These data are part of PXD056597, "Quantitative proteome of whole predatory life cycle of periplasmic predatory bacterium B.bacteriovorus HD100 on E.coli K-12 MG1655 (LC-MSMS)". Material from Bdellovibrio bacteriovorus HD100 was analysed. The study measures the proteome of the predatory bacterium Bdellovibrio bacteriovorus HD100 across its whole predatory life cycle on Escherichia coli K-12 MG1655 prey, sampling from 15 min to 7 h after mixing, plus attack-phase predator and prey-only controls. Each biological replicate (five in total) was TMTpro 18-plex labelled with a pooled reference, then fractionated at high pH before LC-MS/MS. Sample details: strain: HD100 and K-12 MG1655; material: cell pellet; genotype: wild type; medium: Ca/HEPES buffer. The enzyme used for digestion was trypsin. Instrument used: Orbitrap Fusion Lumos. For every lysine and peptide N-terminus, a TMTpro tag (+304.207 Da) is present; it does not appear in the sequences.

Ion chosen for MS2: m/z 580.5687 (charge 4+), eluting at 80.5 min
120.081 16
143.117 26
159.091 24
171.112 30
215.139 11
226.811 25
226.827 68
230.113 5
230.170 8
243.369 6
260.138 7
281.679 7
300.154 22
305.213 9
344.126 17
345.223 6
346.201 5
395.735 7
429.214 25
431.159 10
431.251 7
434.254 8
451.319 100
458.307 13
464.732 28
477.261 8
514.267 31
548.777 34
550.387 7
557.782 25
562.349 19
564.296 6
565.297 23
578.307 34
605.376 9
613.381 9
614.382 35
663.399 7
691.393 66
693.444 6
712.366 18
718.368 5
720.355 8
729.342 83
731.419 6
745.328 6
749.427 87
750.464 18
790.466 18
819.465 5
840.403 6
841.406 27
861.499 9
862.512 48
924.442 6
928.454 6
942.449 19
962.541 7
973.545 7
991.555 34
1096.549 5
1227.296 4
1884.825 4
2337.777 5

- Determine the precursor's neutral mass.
  The m/z less the proton mass (1.00728), all multiplied by 4, is 2318.246 Da.

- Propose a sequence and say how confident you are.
  GDTLVATQMSNFGLEK
Probability correct: 99%

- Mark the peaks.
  {"451.319": "y1", "693.444": "y3", "750.464": "y4", "477.261": "b2", "578.307": "b3", "691.393": "b4", "790.466": "b5", "861.499": "b6", "962.541": "b7", "562.349": "y2-18", "281.679": "y2-18^2", "663.399": "a4", "300.154": "internal GLE", "120.081": "imm F", "305.213": "cleaved tag"}

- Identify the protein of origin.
  Phosphoglucosamine mutase (glmM, Q6MLS4), residues 288 to 303.

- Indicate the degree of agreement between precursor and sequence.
  The m/z should be 580.5682 in theory, so the error is +0.8 ppm.

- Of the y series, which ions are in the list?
  y1, y3 and y4.

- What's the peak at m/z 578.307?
  The m/z 578.307 peak is b3, meaning the first 3 residues (GDT), charge 1+.